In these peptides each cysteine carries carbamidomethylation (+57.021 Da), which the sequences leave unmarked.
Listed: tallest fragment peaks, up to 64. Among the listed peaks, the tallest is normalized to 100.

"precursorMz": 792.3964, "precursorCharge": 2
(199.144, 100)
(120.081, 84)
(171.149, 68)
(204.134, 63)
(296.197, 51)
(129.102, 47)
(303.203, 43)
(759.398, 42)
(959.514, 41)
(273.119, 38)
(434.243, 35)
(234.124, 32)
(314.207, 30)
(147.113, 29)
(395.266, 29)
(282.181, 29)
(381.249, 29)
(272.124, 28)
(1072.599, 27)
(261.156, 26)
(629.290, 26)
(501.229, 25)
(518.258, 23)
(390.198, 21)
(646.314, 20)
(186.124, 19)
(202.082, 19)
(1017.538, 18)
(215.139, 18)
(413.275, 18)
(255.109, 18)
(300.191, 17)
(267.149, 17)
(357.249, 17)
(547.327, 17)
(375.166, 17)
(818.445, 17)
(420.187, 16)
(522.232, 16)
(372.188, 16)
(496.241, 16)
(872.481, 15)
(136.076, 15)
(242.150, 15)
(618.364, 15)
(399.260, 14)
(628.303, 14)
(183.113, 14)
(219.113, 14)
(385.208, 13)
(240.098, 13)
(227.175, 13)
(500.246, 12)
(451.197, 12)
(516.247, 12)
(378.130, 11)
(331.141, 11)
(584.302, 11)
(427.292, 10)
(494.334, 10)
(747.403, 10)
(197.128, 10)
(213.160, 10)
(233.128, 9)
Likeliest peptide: ASNFFAQAEALMVGK (confidence 0.99)
Modified residues: none
Mass error: -2.0 ppm
Matched intensity: 33%
Bonds covered: 11 of 14
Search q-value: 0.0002
Protein: Glucose-6-phosphate isomerase (PGI1, P12709)
Measured neutral mass: 1582.778 Da
Cleavage: one end was not made by the enzyme
Stretches of unproven order: A1-N3, A6-Q7
Peak labels: 120.081 (immonium F); 204.134 (y2); 129.102 (y1-H2O); 303.203 (y3); 273.119 (b3); 434.243 (y4); 147.113 (y1); 272.124 (internal AEA); 186.124 (y2-H2O); 1017.538 (y10); 255.109 (b3-H2O); 547.327 (y5); 818.445 (y8); 420.187 (b4); 618.364 (y6); 385.208 (internal AEAL); 747.403 (y7)

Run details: The analysed material came from Saccharomyces cerevisiae. Sample details: medium: YPD. Protein cleavage by trypsin. Instrument used: Q Exactive HF.